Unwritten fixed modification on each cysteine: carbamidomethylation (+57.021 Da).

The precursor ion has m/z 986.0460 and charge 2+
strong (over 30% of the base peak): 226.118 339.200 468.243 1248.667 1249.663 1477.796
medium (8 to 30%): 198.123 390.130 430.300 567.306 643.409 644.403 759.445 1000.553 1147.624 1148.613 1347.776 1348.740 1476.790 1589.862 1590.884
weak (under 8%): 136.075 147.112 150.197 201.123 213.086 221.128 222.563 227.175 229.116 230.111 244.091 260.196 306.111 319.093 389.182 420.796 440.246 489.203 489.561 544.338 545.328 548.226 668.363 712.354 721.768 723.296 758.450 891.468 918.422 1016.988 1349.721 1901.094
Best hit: GVPQIEVTFEIDVNGILK
Assignment confidence: confident, 99%
Molecular formula: C90H147N21O28; Monoisotopic mass: 1970.0724 Da; Precursor error: +2.5 ppm; Explained intensity: 45%; Bond coverage: 11 of 17; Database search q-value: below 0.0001; Species: Mytilus edulis; Residues the ladder does not order: G1-Q4, E6-V7, E10-I11, G15-I16
What each peak is: y1 (147.11) | y2 (260.20) | y4 (430.30) | y5 (544.34) | y6 (643.41) | y7 (758.45) | y9 (1000.55) | y10 (1147.62) | y11 (1248.67) | y13 (1476.79) | y14 (1589.86) | PQI internal (339.20) | PQIE internal (468.24) | PQIEV internal (567.31) | y11 iso1 (1249.66)

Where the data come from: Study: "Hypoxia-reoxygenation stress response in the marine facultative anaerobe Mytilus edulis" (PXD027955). Sample from Mytilus edulis. Recorded for this sample: material: digestive gland mitochondria; extract: phosphoprotein enrichment; treatment: hypoxia-reoxygenation (10 min anoxia, 15 min reoxygenation). The proteins had been digested by trypsin. Tandem mass spectra were obtained on Q Exactive.